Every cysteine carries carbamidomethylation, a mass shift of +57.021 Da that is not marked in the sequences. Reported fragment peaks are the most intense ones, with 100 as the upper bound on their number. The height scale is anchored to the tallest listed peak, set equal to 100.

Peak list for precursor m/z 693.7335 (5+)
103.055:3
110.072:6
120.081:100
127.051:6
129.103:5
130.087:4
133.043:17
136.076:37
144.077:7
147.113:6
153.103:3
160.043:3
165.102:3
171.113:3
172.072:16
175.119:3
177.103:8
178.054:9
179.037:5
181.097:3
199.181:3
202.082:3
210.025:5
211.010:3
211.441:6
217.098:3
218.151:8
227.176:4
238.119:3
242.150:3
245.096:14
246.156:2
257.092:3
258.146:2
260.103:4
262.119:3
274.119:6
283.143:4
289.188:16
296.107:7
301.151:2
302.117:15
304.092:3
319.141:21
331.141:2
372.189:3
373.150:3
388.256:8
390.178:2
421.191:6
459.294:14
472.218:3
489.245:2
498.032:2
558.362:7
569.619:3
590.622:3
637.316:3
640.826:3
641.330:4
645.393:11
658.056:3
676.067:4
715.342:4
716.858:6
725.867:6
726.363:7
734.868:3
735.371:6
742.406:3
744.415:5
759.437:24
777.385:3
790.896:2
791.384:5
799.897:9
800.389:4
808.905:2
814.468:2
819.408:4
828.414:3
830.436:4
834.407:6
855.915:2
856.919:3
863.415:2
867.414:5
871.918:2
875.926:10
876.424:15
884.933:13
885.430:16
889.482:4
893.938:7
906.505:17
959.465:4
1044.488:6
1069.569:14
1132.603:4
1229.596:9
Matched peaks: 147.113 [y1+], 218.151 [y2+], 289.188 [y3+], 388.256 [y4+], 459.294 [y5+], 558.362 [y6+], 645.393 [y7+], 759.437 [y8+], 906.505 [y9+], 1069.569 [y10+], 1229.596 [y11+], 172.072 [b2+], 319.141 [b3+], 390.178 [b4+], 489.245 [b5+], 744.415 [b7+], 1132.603 [b11+], 735.371 [b14++], 799.897 [b15++], 893.938 [b17++], 1044.488 [b20++], 129.103 [y1-H2O+], 130.087 [y1-NH3+], 742.406 [y8-NH3+], 889.482 [y9-NH3+], 302.117 [b3-NH3+], 373.150 [b4-NH3+], 472.218 [b5-NH3+], 726.363 [b14-H2O++], 790.896 [b15-H2O++], 791.384 [b15-NH3++], 834.407 [b16-H2O++], 884.933 [b17-H2O++], 885.430 [b17-NH3++], 144.077 [a2+], 171.113 [internal AV], 202.082 [internal NS], 242.150 [internal AVA], 245.096 [internal PM(+15.99)], 258.146 [internal SVA], 262.119 [internal FN], 301.151 [internal NSV], 372.189 [internal NSVA], 110.072 [Imm-H], 120.081 [Imm-F], 133.043 [Imm-C(cam)], 136.076 [Imm-Y]
Candidate peptides:
1. NGFAVVRPPGHHAEESTPM(+15.99)GFCYFNSVAVAAK isolated at M+1 (0.98)
PTMs: oxidation on M19 | Elemental formula: C154H227N43O45S2 | Monoisotopic mass: 3462.6238 Da | Order not fixed by the main ion series: N1-G2, V6-R7, P8-H11, H12-E14, S16-T17, P18-G20

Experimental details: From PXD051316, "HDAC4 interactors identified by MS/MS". Sample: Homo sapiens. The sample: strain: SK-LMS-1; material: cell lysate; genotype: HDAC4-GFP expression; treatment: HDAC4-GFP pull-down (GFP-Trap beads); extract: immunoprecipitate, in-gel trypsin digest; method: nano LC-MS/MS, Top20 data-dependent acquisition. Digestion enzyme: trypsin. For these spectra the fragmentation method was HCD.